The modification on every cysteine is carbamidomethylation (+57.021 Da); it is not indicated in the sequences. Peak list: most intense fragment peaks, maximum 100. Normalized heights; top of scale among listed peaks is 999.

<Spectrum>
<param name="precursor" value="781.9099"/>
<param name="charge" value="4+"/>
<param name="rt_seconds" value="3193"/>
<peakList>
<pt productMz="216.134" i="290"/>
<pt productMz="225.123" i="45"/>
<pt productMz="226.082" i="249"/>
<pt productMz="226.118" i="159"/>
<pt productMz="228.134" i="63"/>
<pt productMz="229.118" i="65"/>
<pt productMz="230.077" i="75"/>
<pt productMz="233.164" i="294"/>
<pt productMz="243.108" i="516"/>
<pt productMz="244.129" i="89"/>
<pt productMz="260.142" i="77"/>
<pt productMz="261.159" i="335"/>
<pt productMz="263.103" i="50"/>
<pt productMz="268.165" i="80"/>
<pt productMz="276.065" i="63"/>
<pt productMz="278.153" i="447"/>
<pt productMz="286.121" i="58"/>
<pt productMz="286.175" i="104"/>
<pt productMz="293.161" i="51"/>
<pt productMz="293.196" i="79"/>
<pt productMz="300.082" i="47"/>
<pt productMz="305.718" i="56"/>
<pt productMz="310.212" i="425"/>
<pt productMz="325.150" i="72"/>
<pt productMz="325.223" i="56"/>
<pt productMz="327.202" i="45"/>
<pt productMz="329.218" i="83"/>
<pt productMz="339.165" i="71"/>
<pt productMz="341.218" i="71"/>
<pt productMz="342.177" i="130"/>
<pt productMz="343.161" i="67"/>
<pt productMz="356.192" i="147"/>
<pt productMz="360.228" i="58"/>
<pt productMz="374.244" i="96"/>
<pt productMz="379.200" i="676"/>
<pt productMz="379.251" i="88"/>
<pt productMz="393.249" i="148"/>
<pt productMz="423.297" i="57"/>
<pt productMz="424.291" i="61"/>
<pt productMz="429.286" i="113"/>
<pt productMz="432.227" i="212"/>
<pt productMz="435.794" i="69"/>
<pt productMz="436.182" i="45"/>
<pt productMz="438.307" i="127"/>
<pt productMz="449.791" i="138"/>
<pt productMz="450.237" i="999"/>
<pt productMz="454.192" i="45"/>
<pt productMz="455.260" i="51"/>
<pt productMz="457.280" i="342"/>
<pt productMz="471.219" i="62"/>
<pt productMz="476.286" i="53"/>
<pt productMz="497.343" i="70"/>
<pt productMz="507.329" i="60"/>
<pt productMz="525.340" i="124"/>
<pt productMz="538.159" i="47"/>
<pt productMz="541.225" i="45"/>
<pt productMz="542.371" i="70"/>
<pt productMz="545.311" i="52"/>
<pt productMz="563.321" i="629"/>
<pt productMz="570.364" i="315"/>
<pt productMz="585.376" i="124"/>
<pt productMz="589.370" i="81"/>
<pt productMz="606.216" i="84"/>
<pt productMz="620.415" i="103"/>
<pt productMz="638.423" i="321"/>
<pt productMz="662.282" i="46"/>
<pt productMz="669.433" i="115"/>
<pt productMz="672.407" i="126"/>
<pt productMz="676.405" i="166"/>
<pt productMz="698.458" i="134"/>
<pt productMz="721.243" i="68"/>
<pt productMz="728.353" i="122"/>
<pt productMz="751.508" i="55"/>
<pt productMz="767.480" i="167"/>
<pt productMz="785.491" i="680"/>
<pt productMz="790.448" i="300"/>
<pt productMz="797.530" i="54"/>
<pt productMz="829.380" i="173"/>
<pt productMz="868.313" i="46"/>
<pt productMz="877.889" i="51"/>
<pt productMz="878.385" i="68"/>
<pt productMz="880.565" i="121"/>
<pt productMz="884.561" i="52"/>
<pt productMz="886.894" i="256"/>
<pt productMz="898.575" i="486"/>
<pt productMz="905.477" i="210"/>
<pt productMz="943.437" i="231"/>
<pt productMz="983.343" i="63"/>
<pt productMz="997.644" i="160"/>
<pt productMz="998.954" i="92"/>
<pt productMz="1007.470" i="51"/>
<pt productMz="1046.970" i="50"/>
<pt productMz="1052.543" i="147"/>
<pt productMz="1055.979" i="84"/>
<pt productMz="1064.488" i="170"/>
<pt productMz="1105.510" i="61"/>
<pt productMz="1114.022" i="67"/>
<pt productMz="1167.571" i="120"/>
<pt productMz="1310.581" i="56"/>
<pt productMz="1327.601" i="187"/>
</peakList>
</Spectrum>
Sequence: LSKPVIFLVNQLDSDKCDFDNLIATMK
Certainty: near certain
Mods: only the fixed ones; Backbone bonds with an ion: 21 of 26; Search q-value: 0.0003; Order taken from the database: L1-K3, P4-V5, S14-D15, M26-K27
Matched peaks: {"y2": 278.153, "y3": 379.200, "y4": 450.237, "y5": 563.321, "y6": 676.405, "y7": 790.448, "y8": 905.477, "y9": 1052.543, "y10": 1167.571, "y11": 1327.601, "y12++": 728.353, "y14++": 829.380, "y15++": 886.894, "y16++": 943.437, "y17++": 1007.470, "y18++": 1064.488, "y19++": 1114.022, "b3": 329.218, "b5": 525.340, "b6": 638.423, "b7": 785.491, "b7++": 393.249, "b8": 898.575, "b8++": 449.791, "b9": 997.644, "y2-H2O": 260.142, "y4-H2O": 432.227, "y5-H2O": 545.311, "y11-NH3": 1310.581, "y15-H2O++": 877.889, "y15-NH3++": 878.385, "y17-NH3++": 998.954, "y18-NH3++": 1055.979, "y19-NH3++": 1105.510, "b5-H2O": 507.329, "b6-H2O": 620.415, "b7-H2O": 767.480, "b8-H2O": 880.565, "a5": 497.343, "internal SK": 216.134, "internal NL": 228.134, "internal LD": 229.118, "internal DN": 230.077, "internal IF-CO": 233.164, "internal NQ": 243.108, "internal DK": 244.129, "internal IF": 261.159, "internal DF": 263.103, "internal IAT-H2O": 268.165, "internal CD": 276.065, "internal IAT": 286.175, "internal PVI": 310.212, "internal KPV": 325.223, "internal LVN": 327.202, "internal NLI": 341.218, "internal VNQ": 342.177, "internal DNL": 343.161, "internal NQL": 356.192, "internal VIF": 360.228, "internal IFL": 374.244, "internal KPVI": 438.307, "internal LVNQ": 455.260, "internal PVIF": 457.280, "internal NQLD": 471.219, "internal CDFD": 538.159, "internal PVIFL": 570.364, "internal PVIFLV": 669.433}

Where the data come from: Protein cleavage by trypsin. Fragmentation by HCD; spectra measured on Q Exactive.